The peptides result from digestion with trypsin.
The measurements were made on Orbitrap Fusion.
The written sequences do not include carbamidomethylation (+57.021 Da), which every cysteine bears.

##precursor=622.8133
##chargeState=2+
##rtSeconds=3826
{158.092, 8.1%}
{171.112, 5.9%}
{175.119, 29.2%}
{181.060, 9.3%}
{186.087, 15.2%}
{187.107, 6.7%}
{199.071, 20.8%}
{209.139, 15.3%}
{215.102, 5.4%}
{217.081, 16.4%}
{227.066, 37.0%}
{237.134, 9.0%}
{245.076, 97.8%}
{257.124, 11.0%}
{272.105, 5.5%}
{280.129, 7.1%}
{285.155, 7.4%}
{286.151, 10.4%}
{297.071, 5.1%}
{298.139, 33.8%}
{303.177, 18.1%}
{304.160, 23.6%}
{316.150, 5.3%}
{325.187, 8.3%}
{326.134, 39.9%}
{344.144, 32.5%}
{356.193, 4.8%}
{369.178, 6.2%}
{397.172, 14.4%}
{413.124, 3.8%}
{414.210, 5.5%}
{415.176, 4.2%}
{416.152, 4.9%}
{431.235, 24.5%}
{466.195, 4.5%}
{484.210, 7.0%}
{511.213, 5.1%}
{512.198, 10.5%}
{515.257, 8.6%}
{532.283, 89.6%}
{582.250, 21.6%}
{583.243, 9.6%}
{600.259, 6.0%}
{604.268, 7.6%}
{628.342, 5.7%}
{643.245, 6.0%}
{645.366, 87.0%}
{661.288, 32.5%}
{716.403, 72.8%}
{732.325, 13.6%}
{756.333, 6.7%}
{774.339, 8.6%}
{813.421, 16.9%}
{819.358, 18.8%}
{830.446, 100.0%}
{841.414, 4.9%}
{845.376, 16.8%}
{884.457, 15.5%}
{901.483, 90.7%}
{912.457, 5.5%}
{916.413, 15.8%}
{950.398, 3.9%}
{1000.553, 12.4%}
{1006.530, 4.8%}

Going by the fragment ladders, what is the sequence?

The precursor, m/z 622.8133 with charge state 2+, has neutral mass 1243.612 Da.

y-ion series, C-terminus onward, starting at 19.018 (water plus a proton):
y1 175.119: +156.101 = R
y2 303.177: +128.058 = Q
y3 431.235: +128.058 = Q
y4 532.283: +101.048 = T
y5 645.366: +113.083 = L/I
y6 716.403: +71.037 = A
y7 830.446: +114.043 = N
y8 901.483: +71.037 = A
y9 1000.553: +99.070 = V
From the last y ion to the whole peptide (MH+): 244.07 = a gap that fits D + E (order open)

b series, read from the N-terminus, starting from a proton (1.007):
b2 245.076: +244.069 = a gap that fits D + E, or M(+15.99) + P (order open)
b3 344.144: +99.068 = V
b(n) 600.259: +256.115 = perhaps Q + Q

Partial sequence: [gap 244.069]VANALTQQR. L is written for L/I.

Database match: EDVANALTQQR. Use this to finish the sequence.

244.069 = ED (calculated 244.070)
Total: 1243.616 Da calculated, 1243.612 Da from the precursor.

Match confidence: near certain, 99%
Labelled peaks: 830.45 = y7 | 245.08 = b2 | 901.48 = y8 | 532.28 = y4 | 645.37 = y5 | 716.40 = y6 | 326.13 = b3-H2O | 227.07 = b2-H2O | 344.14 = b3 | 175.12 = y1 | 431.24 = y3 | 582.25 = b6-H2O | 303.18 = y2 | 813.42 = y7-NH3 | 217.08 = a2 | 884.46 = y8-NH3 | 186.09 = internal-AN | 397.17 = b4-H2O | 1000.55 = y9 | 257.12 = internal-QQ | 512.20 = b5-NH3 | 286.15 = y2-NH3 | 515.26 = y4-NH3 | 158.09 = y1-NH3 | 285.16 = internal-VAN | 187.11 = internal-DV-CO | 600.26 = b6 | 171.11 = internal-VA | 628.34 = y5-NH3 | 414.21 = y3-NH3 | 215.10 = internal-DV | 316.15 = a3 | 511.21 = b5-H2O | 356.19 = internal-VANA
Probable second peptide in the scan: DYHGSTLAAMSAGGQDER (3+, m/z 622.61): 304.16 = y2 | 416.15 = b3 | 604.27 = y5 | 661.29 = y6 | 732.33 = y7 | 774.34 = b7 | 819.36 = y8 | 845.38 = b8 | 916.41 = b9 | 950.40 = y9